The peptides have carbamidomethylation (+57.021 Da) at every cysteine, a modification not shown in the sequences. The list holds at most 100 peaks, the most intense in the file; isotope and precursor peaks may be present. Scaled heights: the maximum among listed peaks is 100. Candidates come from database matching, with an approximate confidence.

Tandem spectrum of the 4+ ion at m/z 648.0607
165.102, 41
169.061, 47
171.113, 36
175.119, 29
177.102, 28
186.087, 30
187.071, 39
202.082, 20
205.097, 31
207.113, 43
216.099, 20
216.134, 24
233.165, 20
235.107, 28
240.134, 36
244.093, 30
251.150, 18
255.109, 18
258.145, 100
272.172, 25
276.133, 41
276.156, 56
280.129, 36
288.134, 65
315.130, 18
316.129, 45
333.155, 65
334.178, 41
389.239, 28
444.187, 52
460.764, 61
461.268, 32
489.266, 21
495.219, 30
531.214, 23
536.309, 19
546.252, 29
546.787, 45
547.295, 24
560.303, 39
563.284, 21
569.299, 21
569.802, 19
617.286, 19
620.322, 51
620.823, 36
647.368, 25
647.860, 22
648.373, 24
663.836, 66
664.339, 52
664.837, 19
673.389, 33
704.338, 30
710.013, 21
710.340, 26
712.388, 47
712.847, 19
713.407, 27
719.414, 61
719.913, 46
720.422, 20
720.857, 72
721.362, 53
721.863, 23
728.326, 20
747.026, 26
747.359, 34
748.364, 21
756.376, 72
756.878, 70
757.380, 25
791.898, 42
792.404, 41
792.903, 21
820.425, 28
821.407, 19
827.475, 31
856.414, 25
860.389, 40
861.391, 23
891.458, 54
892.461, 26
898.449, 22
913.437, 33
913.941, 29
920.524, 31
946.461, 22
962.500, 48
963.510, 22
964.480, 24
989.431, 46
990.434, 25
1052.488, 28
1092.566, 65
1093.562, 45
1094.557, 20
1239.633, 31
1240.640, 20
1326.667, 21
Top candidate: EGFQSSKNEAANSFGDDRIFIEK, probability 99%
Formula: C112H169N31O40
Bonds covered: 14 of 22
Protein match: Propionyl-CoA carboxylase alpha chain (pccA, Q5LUF3)
Taxon: Ruegeria pomeroyi
Observed mass: 2588.214 Da
Residues whose order the peaks leave open: E1-G2, F3-Q4, S5-K7, G15-D16, D17-I19, E22-K23
Marked peaks: 276.156 y_2+ | 389.239 y_3+ | 536.309 y_4+ | 920.524 y_7+ | 460.764 y_7++ | 1092.566 y_9+ | 546.787 y_9++ | 1239.633 y_10+ | 620.322 y_10++ | 1326.667 y_11+ | 663.836 y_11++ | 720.857 y_12++ | 756.376 y_13++ | 791.898 y_14++ | 856.414 y_15++ | 913.437 y_16++ | 710.013 y_19+++ | 187.071 b_2+ | 258.145 y_2-H2O+ | 169.061 b_2-H2O+ | 316.129 b_3-H2O+ | 444.187 b_4-H2O+ | 531.214 b_5-H2O+ | 860.389 b_8-H2O+ | 989.431 b_9-H2O+ | 495.219 b_9-H2O++ | 177.102 GF-CO internal | 186.087 AN internal | 202.082 NS internal | 205.097 GF internal | 207.113 SF-CO internal | 216.099 QS internal | 216.134 SK internal | 235.107 SF internal | 244.093 NE internal | 276.133 FQ internal | 315.130 NEA internal | 333.155 GFQ internal | 461.268 y_7++ M+1 | 620.823 y_10++ M+1 | 664.339 y_11++ M+1 | 664.837 y_11++ M+2 | 721.362 y_12++ M+1 | 721.863 y_12++ M+2 | 756.878 y_13++ M+1 | 757.380 y_13++ M+2 | 792.404 y_14++ M+1 | 792.903 y_14++ M+2 | 861.391 b_8-H2O+ M+1 | 913.941 y_16++ M+1 | 990.434 b_9-H2O+ M+1 | 1093.562 y_9+ M+1 | 1094.557 y_9+ M+2 | 1240.640 y_10+ M+1

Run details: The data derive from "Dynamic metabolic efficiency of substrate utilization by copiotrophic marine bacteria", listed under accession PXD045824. Species listed for the study: Alteromonas macleodii and Ruegeria pomeroyi DSS-3. Sample details: strain: DSS-3; material: cells; medium: glucose + acetate. The proteins had been digested by trypsin. MS instrument: Orbitrap Fusion.